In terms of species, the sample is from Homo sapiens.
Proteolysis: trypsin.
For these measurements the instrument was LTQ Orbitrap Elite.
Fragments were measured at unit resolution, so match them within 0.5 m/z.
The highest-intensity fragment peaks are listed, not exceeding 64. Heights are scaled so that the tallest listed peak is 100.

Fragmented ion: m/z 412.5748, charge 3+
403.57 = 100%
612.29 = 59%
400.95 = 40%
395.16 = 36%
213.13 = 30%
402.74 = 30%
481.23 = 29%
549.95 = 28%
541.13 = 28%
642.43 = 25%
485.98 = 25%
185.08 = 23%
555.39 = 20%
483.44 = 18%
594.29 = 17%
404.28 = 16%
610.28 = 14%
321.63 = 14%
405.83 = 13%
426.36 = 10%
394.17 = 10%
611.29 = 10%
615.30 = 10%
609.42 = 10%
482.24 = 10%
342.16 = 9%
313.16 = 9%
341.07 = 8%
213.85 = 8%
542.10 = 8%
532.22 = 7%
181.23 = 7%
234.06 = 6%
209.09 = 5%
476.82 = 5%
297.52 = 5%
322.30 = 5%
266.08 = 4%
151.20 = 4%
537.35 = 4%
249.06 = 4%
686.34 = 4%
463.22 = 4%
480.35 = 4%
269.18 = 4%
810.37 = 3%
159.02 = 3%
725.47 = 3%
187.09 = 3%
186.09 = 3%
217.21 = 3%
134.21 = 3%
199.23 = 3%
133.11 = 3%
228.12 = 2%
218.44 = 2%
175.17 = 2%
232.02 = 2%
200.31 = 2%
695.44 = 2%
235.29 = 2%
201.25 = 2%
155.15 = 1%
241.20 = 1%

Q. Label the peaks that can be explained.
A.
ion	m/z
y1 +R(+6.02)	181.23
y3 +LK(+4.03)	426.36
y4 +E	555.39
y5 +S	642.43
y5^2+	321.63
y8^2+ +TNI	485.98
y9^2+ +Q	549.95
b2 +HQ	266.08
b4 +TN	481.23
b5 +I	594.29
b7 +SE	810.37
b7^2+	405.83
y4-18	537.35
b2-17	249.06
b4-18	463.22
b4 isotope	482.24

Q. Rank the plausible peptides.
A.
#1 HQTNISELK(+4.03)R(+6.02), 99%

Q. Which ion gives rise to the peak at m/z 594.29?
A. The identity of the m/z 594.29 peak is b5: the first 5 residues (HQTNI), charge 1+.

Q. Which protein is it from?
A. Band 4.1-like protein 3 (EPB41L3, Q9Y2J2), residues 731 to 740.